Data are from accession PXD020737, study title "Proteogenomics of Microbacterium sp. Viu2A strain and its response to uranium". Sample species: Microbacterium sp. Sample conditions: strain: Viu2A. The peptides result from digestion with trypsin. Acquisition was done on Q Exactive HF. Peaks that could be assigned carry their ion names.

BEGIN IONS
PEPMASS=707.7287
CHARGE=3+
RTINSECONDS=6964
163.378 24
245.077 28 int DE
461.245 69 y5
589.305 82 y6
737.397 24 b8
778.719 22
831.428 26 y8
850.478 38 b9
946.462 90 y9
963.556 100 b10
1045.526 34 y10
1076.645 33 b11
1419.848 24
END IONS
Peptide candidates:
* SLSLAHGALLIVDEIQTGAGR (confidence 90%)
Formula: C92H157N27O30; Precursor mass error: +2.5 ppm; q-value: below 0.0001; Neutral mass: 2120.164 Da